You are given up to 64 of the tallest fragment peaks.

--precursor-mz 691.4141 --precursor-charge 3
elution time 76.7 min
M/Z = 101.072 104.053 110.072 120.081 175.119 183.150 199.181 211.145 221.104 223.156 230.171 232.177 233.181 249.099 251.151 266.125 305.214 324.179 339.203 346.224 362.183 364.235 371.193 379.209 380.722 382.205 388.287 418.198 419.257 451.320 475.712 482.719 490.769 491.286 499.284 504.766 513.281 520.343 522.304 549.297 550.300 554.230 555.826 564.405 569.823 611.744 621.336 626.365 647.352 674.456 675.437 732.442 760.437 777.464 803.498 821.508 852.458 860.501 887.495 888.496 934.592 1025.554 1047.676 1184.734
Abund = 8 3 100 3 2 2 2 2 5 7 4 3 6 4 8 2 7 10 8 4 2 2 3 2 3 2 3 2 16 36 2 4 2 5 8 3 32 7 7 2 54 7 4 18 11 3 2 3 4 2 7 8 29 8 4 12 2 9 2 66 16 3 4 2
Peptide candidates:
1. (tmtpro)-NMPLQHLLEQIK(tmtpro): 0.99
Modified residues: a TMTpro tag on the N-terminus and a TMTpro tag on K12; Molecular formula: C81[13C]14H160N20[15N]4O24S; Calculated mass: 2071.2109 Da; Precursor mass error: +4.6 ppm; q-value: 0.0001; Source protein: Desmoplakin (Dsp, E9Q557); Position in protein: 420-431; Taxon: Mus musculus; Residues the ladder does not order: E9-Q10
Annotated peaks:
imm. Q: 101.072
imm. M: 104.053
imm. H: 110.072
internal-PL-28: 183.150
internal-PL: 211.145
internal-HL-28: 223.156
internal-HL: 251.151
internal-QH: 266.125
tag ion: 305.214
internal-PLQ: 339.203
internal-HLL: 364.235
internal-LEQ: 371.193
internal-LQH: 379.209
b1: 419.257
y1: 451.320
b6-17^2+: 504.766
b6^2+: 513.281
a2: 522.304
b2: 550.300
y2: 564.405
b7^2+: 569.823
b8^2+: 626.365
b3: 647.352
y3-18: 674.456
y3-17: 675.437
a4: 732.442
b4: 760.437
y4-18: 803.498
y4: 821.508
a5: 860.501
b5: 888.496
y5: 934.592
b6: 1025.554
y6: 1047.676
y7: 1184.734

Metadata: The sample comes from Mus musculus. Protein cleavage by trypsin. Which instrument and fragmentation? Orbitrap Exploris 480 and HCD.